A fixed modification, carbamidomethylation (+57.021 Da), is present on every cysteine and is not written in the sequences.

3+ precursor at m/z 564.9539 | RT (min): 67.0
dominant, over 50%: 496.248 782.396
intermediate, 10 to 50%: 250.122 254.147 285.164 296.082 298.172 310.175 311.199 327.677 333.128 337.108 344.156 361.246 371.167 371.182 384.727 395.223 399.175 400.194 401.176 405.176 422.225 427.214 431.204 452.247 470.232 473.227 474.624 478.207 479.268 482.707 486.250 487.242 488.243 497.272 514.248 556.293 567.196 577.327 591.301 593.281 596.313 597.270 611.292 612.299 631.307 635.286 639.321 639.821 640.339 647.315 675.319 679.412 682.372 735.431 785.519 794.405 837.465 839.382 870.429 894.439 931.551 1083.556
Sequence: SESLPPVTTWVWYK - 0.90
Chemical formula: C82H117N17O22
Calculated monoisotopic mass: 1691.8559 Da
Precursor error: -9.5 ppm
Explained intensity: 17%
Cleavages seen: 4 of 13
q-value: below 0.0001
Measured neutral mass: 1691.840 Da
Annotated peaks:
| m/z | ion |
|---|---|
| 310.175 | y2 |
| 496.248 | y3 |
| 514.248 | b5 |
| 611.292 | b6 |
| 794.405 | y13-H2O^2+ |

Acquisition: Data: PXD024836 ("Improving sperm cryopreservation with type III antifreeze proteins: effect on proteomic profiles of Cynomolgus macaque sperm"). Protein digestion was performed with trypsin. Measurements were performed with timsTOF Pro as the instrument.